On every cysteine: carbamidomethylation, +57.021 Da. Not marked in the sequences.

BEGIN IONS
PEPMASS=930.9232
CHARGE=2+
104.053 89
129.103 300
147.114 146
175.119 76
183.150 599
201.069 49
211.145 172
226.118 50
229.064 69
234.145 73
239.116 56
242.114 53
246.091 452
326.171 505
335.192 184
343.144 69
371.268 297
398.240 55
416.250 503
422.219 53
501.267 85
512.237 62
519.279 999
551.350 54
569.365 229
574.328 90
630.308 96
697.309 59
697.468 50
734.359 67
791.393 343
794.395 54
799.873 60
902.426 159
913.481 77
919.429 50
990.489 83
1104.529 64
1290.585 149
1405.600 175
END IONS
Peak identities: [(147.11, "y1 +K"), (234.15, "y2 +S"), (335.19, "y3 +T"), (422.22, "y4 +S"), (519.28, "y5 +P"), (734.36, "y7 +SQ"), (791.39, "y8 +G"), (990.49, "y10 +AQ"), (1104.53, "y11 +N"), (1290.59, "y13 +GE"), (1405.60, "y14 +D"), (246.09, "b2 +MN"), (343.14, "b3 +P"), (129.10, "y1-H2O"), (501.27, "y5-H2O"), (630.31, "y6-NH3"), (902.43, "y9-NH3"), (799.87, "y16-NH3^2"), (229.06, "b2-NH3"), (183.15, "internal PI-CO"), (211.15, "internal PI"), (226.12, "internal QP"), (326.17, "internal PID"), (512.24, "internal PIDGE"), (104.05, "imm. M")]
Peptide matches: {"MNPIDGENAQGSQPSTSK": "99%"}
Modifications: none
Molecular formula: C74H121N23O31S
Calculated mass: 1859.8320 Da
Backbone bonds with an ion: 13 of 17
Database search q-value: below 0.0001
Protein: Ubiquitin carboxyl-terminal hydrolase (NCU01919, Q7SH87)
Location: 381-398
Order not shown by the fragments: M1-N2, G6-E7, A9-Q10, S12-Q13

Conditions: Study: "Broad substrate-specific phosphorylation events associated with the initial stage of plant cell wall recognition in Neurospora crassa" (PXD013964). The sample originates from Neurospora crassa. Proteolytic enzyme: trypsin. The instrument was Q Exactive.